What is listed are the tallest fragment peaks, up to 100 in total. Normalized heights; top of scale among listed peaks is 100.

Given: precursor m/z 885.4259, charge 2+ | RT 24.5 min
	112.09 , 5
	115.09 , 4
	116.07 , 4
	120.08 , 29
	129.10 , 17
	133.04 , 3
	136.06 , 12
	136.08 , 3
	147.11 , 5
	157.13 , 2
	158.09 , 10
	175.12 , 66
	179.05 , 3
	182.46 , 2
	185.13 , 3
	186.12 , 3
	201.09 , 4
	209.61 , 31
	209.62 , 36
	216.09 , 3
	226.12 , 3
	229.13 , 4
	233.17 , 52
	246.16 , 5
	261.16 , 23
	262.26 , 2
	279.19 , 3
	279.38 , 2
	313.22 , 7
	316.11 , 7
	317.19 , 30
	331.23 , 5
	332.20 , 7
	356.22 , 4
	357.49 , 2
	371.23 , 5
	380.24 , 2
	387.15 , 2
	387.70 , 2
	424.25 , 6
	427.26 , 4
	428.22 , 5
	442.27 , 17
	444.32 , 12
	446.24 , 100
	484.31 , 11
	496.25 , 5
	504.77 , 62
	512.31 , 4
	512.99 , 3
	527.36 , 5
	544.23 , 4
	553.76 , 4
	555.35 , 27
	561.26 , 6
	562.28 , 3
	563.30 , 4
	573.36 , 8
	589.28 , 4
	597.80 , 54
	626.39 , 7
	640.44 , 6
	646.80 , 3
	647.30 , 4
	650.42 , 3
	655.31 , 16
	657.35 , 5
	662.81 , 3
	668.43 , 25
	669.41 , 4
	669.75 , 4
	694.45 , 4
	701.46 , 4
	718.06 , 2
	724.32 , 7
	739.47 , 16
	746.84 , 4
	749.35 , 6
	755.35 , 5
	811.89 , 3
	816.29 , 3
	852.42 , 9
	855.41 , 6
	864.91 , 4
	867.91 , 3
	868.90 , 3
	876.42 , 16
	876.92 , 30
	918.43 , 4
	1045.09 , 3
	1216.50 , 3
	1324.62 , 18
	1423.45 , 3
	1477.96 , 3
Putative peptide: FIAEDADRKYDEAAR (confident)
PTMs: none | Molecular formula: C76H116N22O27 | Share of listed intensity explained: 63% | Bonds covered: 14 of 14 | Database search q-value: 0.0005 | Observed mass: 1768.837 Da | Order taken from the database: none
Matched peaks:
446.24	y4
175.12	y1
504.77	y8 2+
597.80	y10 2+
233.17	a2
876.92	precursor-NH3 2+
317.19	y3
120.08	immonium F
261.16	b2
1324.62	b11
876.42	precursor-H2O 2+
655.31	y11 2+
158.09	y1-NH3
852.42	y7
316.11	int. AED
332.20	b3
724.32	y6
561.26	y5
755.35	y13 2+
428.22	y4-H2O
112.09	immonium R-NH3
496.25	y8-NH3 2+
246.16	y2
201.09	int. AE
746.84	y13-NH3 2+
563.30	int. DRKY
589.28	y10-NH3 2+
229.13	y2-NH3
647.30	y11-NH3 2+ 13C
553.76	y9-NH3 2+
544.23	y5-NH3
918.43	b8
136.08	immonium Y
646.80	y11-NH3 2+
562.28	y9 2+
662.81	b11 2+
811.89	y14 2+
185.13	int. IA
387.15	int. AEDA
157.13	int. IA-CO

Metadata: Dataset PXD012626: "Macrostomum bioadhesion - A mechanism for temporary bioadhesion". The sample comes from Macrostomum lignano. Experimental condition: strain: DV1. The proteins had been digested by trypsin. Data were collected with HCD fragmentation on Q Exactive.